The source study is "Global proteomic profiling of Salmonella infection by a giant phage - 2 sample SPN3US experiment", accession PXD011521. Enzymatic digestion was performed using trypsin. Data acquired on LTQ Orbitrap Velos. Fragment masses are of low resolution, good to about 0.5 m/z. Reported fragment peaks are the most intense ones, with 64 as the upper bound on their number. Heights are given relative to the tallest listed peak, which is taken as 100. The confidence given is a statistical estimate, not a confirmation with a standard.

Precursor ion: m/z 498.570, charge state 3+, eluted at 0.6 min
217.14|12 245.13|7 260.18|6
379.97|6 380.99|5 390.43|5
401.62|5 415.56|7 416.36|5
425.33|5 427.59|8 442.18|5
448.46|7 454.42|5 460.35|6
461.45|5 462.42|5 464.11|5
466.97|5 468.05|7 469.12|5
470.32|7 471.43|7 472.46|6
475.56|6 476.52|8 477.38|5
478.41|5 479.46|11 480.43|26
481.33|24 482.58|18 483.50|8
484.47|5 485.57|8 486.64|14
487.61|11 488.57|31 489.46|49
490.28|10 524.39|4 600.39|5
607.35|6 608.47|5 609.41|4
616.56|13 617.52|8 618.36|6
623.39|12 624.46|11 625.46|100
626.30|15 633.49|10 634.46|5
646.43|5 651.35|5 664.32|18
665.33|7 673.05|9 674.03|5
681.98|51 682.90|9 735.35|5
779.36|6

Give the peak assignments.
- a2, 217.14
- b2, 245.13
- y2, 260.18
- y9^2, 489.46
- y5, 607.35
- y11^2, 625.46
- y6, 664.32
- y6 M+1, 665.33
- y12-H2O^2, 673.05
- y12^2, 681.98
- y7, 735.35

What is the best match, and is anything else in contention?
MIDRDQAGSMELK (very high)

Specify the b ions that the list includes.
b2.

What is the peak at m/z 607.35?
The m/z 607.35 peak is y5, meaning the last 5 residues (SMELK), charge 1+.

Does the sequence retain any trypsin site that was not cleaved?
Cleavage did not occur after R4; the total is 1.

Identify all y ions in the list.
y2, y5, y6, y7, y9, y11 and y12.